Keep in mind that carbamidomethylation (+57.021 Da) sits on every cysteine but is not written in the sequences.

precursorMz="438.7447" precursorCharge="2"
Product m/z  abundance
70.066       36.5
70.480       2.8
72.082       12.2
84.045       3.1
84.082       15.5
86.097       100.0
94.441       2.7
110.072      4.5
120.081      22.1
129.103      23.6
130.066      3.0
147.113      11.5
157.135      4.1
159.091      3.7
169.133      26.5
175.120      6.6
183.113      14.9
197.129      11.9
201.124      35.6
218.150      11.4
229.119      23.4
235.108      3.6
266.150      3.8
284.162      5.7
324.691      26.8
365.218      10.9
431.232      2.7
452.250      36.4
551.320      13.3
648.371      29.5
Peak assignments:
- y1, 147.113
- y2, 218.150
- y3, 365.218
- y4, 452.250
- y5, 551.320
- y6, 648.371
- y6^2, 324.691
- b2, 229.119
- y1-H2O, 129.103
- a2, 201.124
- int. PV-CO, 169.133
- int. PV, 197.129
- int. SF, 235.108
- int. PVS-H2O, 266.150
- int. PVS, 284.162
- int. PVSF, 431.232
- imm P, 70.066
- imm V, 72.082
- imm K-NH3, 84.082
- imm L/I, 86.097
- imm F, 120.081
Possible peptides:
* IDPVSFAK: 0.99
Modifications: none
Elemental formula: C41H65N9O12
Precursor error: -0.5 ppm
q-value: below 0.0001
Order not shown by the fragments: I1-D2

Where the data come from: Source organism: Verticillium dahliae JR2. The sample: strain: JR2; material: mycelium; medium: potato dextrose medium; time: 72 h growth; extract: GFP-Trap affinity pull-down. Proteolysis was carried out with trypsin. Mass spectrometer used: Q Exactive HF. The software merged each recognised isotope cluster into one peak at charge 1.